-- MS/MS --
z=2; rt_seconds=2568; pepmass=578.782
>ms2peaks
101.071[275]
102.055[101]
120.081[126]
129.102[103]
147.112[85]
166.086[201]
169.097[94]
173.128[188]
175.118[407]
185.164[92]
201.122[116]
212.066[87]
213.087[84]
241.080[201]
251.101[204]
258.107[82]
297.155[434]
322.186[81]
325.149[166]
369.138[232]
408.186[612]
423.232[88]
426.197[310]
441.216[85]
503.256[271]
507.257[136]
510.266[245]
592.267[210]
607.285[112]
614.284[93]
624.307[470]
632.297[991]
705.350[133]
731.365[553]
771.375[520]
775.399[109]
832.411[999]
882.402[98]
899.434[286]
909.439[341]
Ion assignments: 175.118 = y1; 503.256 = y4; 632.297 = y5; 731.365 = y6; 832.411 = y7; 212.066 = b3; 325.149 = b4; 426.197 = b5; 614.284 = y5-H2O; 408.186 = b5-H2O; 507.257 = b6-H2O; 297.155 = a4; 173.128 = internal-TV-CO; 201.122 = internal-TV; 258.107 = internal-EQ; 101.071 = immonium Q; 102.055 = immonium E
Interpretation: GN(-nh3)GITVEQAER (prob. 70%)
Precursor neutral mass: 1155.549 Da

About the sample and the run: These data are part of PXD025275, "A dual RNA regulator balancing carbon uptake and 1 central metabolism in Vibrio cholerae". organism=Vibrio cholerae O1 biovar El Tor str. N16961. Experimental condition: material: cell lysate immunoprecipitate; genotype: wild type with SPA-tagged vcdP over-expression plasmid; treatment: anti-FLAG pull-down; medium: LB; time: mid-log phase. The protease here was trypsin. Acquired on Q Exactive Plus with HCD.